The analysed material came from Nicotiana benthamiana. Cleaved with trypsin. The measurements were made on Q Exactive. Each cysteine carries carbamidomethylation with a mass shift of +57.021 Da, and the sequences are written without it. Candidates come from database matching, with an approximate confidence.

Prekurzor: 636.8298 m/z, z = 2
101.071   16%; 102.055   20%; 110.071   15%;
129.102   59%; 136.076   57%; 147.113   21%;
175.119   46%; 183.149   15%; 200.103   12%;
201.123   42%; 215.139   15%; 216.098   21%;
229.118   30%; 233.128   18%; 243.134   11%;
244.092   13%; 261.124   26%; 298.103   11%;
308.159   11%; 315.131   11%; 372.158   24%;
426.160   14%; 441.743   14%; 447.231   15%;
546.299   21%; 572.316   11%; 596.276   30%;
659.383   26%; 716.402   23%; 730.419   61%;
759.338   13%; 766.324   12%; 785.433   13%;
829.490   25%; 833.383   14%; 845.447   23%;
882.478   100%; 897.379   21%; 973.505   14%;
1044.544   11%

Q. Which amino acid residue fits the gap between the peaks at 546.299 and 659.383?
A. The gap comes to 113.084. The residue that fits is leucine or isoleucine (L/I), residue mass 113.084.

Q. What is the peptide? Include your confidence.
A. EGEQVALVQSGR
Match confidence: high, 99%

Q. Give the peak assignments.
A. imm. Q at 101.071, a1 at 102.055, y1 at 175.119, b3-H2O at 298.103, int GEQ at 315.131, b4-H2O at 426.160, y4 at 447.231, y5 at 546.299, y6 at 659.383, y7 at 730.419, y8 at 829.490

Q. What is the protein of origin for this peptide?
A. Pyruvate kinase (LOC104241242, A0A1U7XXX5, Nicotiana sylvestris), residues 551 to 562; number of other genes with the same peptide: 2.

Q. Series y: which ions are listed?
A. y1, y4, y5, y6, y7 and y8.

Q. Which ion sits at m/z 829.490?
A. At m/z 829.490 the ion is y8, which denotes the last 8 residues (VALVQSGR), charge 1+.

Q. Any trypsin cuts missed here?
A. Missed sites: 0.